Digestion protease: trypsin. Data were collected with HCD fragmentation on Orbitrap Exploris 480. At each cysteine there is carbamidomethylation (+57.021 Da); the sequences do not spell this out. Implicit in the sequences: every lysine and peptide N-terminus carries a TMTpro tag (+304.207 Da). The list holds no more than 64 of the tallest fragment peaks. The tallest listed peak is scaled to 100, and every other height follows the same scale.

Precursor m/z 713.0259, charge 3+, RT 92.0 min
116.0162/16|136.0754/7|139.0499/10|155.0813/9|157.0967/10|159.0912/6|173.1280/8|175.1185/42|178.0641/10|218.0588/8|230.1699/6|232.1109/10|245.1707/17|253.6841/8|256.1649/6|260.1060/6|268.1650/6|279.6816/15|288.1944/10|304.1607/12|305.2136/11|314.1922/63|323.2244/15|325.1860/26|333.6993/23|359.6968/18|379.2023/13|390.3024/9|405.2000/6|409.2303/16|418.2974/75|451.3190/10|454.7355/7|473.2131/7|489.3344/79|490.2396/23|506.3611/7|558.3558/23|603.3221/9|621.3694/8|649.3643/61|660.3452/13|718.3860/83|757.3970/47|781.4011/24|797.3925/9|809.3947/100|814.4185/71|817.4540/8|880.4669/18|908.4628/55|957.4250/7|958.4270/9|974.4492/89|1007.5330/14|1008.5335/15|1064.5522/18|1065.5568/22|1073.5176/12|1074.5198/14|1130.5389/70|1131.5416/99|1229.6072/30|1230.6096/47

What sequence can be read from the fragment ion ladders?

For precursor m/z 713.0259 and charge 3+: neutral mass 2136.056 Da.

Starting from water plus a proton (19.018), the y series reads from the C-terminus:
y1 175.1185: +156.1007 = R
y2 304.1607: +129.0422 = E
y3 490.2396: +186.0789 = W
y4 603.3221: +113.0825 = L/I
y5 660.3452: +57.0231 = G
y6 757.3970: +97.0518 = P
y7 814.4185: +57.0215 = G
y8 974.4492: +160.0307 = C(+57.02)
y9 1073.5176: +99.0684 = V
y10 1130.5389: +57.0213 = G
y11 1229.6072: +99.0683 = V
From the last y ion to the intact peptide (MH+): 907.46 = residues left unassigned

Start at 1.007 (a proton) and follow the b series from the N-terminus:
b1 418.2974: +417.2901 = L/I with the terminal +304.21
b2 489.3344: +71.0370 = A
b3 649.3643: +160.0299 = C(+57.02)
b4 809.3947: +160.0304 = C(+57.02)
b5 908.4628: +99.0681 = V
b6 1007.5330: +99.0702 = V
b7 1064.5522: +57.0192 = G

So the match is LACCVVGVCGPGLWER, and its mass works out to 2136.060 Da. These steps cannot tell L from I.

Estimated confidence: 0.99
Peak assignments: {"155.0813": "internal GP", "157.0967": "internal VG", "159.0912": "imm(W)", "175.1185": "y1", "218.0588": "internal CG", "232.1109": "internal CV-CO", "256.1649": "internal VVG", "260.1060": "internal CV", "268.1650": "internal PGL", "304.1607": "y2", "305.2136": "cleaved tag", "325.1860": "internal GPGL", "379.2023": "y6++", "390.3024": "a1", "418.2974": "b1", "473.2131": "y3-NH3", "489.3344": "b2", "490.2396": "y3", "603.3221": "y4", "621.3694": "a3", "649.3643": "b3", "660.3452": "y5", "757.3970": "y6", "781.4011": "a4", "797.3925": "y7-NH3", "809.3947": "b4", "814.4185": "y7", "880.4669": "a5", "908.4628": "b5", "957.4250": "y8-NH3", "974.4492": "y8", "1007.5330": "b6", "1008.5335": "b6 13C", "1064.5522": "b7", "1065.5568": "b7 13C", "1073.5176": "y9", "1074.5198": "y9 13C", "1130.5389": "y10", "1229.6072": "y11"}